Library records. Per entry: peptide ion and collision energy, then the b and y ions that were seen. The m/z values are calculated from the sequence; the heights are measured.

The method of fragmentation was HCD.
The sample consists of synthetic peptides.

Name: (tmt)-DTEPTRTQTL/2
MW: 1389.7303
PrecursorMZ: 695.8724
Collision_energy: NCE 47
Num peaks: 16
132.102 9 y1
233.150 9 y2
345.197 51 b1
446.245 30 b2
465.248 5 b6^2
515.772 2 b7^2
575.287 100 b3
579.801 2 b8^2
618.357 5 y5
630.325 2 b9^2
672.340 7 b4
719.405 1 y6
773.388 11 b5
816.457 26 y7
945.500 3 y8
1046.548 18 y9

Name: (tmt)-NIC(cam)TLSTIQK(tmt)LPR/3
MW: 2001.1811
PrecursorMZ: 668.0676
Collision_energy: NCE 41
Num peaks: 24
175.119 66 y1
272.172 45 y2
344.213 100 b1
371.760 8 y4^2
385.256 14 y3
457.297 44 b2
617.328 41 b3
642.914 6 y9^2
693.438 11 y10^2
718.376 60 b4
742.514 13 y4
773.453 37 y11^2
809.474 21 b10^2
829.995 9 y12^2
831.460 26 b5
870.572 21 y5
918.492 19 b6
983.656 9 y6
1019.539 13 b7
1084.704 17 y7
1171.736 35 y8
1284.820 15 y9
1385.868 17 y10
1545.898 13 y11

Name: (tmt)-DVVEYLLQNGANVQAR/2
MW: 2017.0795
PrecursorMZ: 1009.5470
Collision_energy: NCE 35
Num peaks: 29
175.119 28 y1
246.156 8 y2
345.197 100 b1
374.215 10 y3
444.266 76 b2
473.283 8 y4
543.334 56 b3
587.326 7 y5
658.363 5 y6
672.377 82 b4
715.385 19 y7
829.427 25 y8
835.440 62 b5
948.524 60 b6
957.486 33 y9
1061.608 29 b7
1070.570 40 y10
1183.654 27 y11
1189.667 12 b8
1303.710 4 b9
1346.718 31 y12
1360.731 2 b10
1431.768 2 b11
1475.760 25 y13
1545.811 1 b12
1574.828 16 y14
1644.879 2 b13
1673.897 12 y15
1843.975 3 b15

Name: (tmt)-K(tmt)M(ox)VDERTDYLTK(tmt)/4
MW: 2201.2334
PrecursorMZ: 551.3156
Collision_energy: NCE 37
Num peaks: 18
294.218 10 b1^2
376.276 24 y1
411.906 3 b6^3
474.783 35 b4^2
477.323 48 y2
483.931 55 b8^3
538.285 3 b9^3
539.304 6 b5^2
563.327 8 y7^2
590.407 13 y3
627.848 100 y8^2
685.362 13 y9^2
725.392 2 b8^2
734.896 2 y10^2
753.471 50 y4
868.498 3 y5
913.990 6 b11^2
969.545 3 y6

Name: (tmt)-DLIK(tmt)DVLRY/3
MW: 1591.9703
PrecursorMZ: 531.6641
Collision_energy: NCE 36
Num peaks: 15
182.081 3 y1
338.182 2 y2
345.197 10 b1
451.266 2 y3
458.281 9 b2
464.815 9 b4^2
511.813 2 y6^2
522.329 100 b5^2
550.335 35 y4
568.355 4 y7^2
571.365 8 b3
571.863 35 b6^2
624.898 16 y8^2
628.405 25 b7^2
665.362 4 y5

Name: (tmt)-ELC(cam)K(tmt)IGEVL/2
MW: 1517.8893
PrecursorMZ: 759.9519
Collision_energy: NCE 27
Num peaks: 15
359.213 12 b1
417.234 7 y4
472.297 6 b2
495.296 9 b4^2
551.838 24 b5^2
580.349 8 b6^2
580.849 4 y8^2
632.328 4 b3
644.870 73 b7^2
694.405 100 b8^2
887.576 2 y6
989.585 1 b4
1047.607 4 y7
1102.669 1 b5
1160.691 6 y8

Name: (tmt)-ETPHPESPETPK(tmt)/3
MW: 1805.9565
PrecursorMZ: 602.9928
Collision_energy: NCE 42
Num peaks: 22
237.168 6 y2^2
287.692 1 y3^2
347.690 36 b4^2
359.213 19 b1
376.276 23 y1
396.216 3 b5^2
400.739 4 y5^2
444.255 1 y6^2
460.260 69 b2
460.737 15 b6^2
473.328 100 y2
504.253 4 b7^2
557.313 7 b3
574.376 20 y3
617.301 1 b9^2
694.372 43 b4
703.419 7 y4
800.472 19 y5
887.504 8 y6
920.468 2 b6
1016.546 2 y7
1113.599 2 y8

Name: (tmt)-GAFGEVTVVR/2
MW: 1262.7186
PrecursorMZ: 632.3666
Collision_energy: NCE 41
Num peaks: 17
175.119 70 y1
274.187 7 y2
287.192 17 b1
358.229 20 b2
373.256 5 y3
474.303 6 y4
505.297 17 b3
562.319 19 b4
573.372 24 y5
691.361 100 b5
759.436 13 y7
790.430 37 b6
891.477 45 b7
906.504 12 y8
977.541 7 y9
990.546 11 b8
1089.614 10 b9

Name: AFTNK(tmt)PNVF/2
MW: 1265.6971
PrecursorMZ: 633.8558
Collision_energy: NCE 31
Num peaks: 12
166.086 9 y1
219.113 20 b2
265.155 5 y2
320.160 6 b3
396.234 4 b5^2
476.250 41 y4
551.316 16 b8^2
791.461 100 b5
833.508 20 y5
947.551 23 y6
1002.557 8 b7
1048.599 37 y7

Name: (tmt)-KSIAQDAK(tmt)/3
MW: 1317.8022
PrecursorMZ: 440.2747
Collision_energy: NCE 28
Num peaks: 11
224.160 8 y2^2
315.213 16 b4^2
345.703 9 y4^2
376.276 56 y1
445.297 45 b2
447.313 58 y2
558.381 100 b3
562.340 87 y3
629.418 47 b4
690.398 30 y4
757.477 7 b5

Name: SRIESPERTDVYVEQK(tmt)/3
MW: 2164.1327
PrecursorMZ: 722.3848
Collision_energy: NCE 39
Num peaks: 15
376.276 100 y1
478.251 5 b8^2
504.334 62 y2
528.775 11 b9^2
586.289 50 b10^2
633.377 86 y3
635.823 12 b11^2
717.355 26 b12^2
732.445 37 y4
766.889 7 b13^2
831.410 16 b14^2
895.509 26 y5
904.965 18 y13^2
994.577 12 y6
1109.604 11 y7

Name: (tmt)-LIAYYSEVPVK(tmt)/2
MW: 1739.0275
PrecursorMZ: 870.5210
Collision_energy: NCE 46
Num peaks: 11
343.254 100 b1
376.276 42 y1
456.338 59 b2
475.344 7 y2
527.375 52 b3
572.397 33 y3
671.465 4 y4
690.439 23 b4
853.502 10 b5
940.534 6 b6
1069.577 3 b7

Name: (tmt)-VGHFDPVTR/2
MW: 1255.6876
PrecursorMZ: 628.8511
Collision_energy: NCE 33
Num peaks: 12
175.119 9 y1
329.239 7 b1
386.260 5 b2
393.211 5 b5^2
441.737 3 b6^2
472.288 100 y4
523.319 4 b3
670.387 3 b4
734.383 1 y6
785.414 71 b5
871.442 1 y7
928.464 6 y8

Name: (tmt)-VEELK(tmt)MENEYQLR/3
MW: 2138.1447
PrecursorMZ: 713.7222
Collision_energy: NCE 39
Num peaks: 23
175.119 100 y1
288.203 15 y2
329.239 50 b1
416.262 10 y3
458.281 38 b2
529.337 93 b5^2
579.325 48 y4
587.324 53 b3
594.857 33 b6^2
659.378 38 b7^2
700.408 21 b4
716.400 58 b8^2
720.379 12 y9^2
776.921 25 y10^2
780.921 79 b9^2
822.410 30 y6
841.443 15 y11^2
862.453 24 b10^2
905.964 22 y12^2
926.482 20 b11^2
951.453 12 y7
983.024 21 b12^2
1082.494 15 y8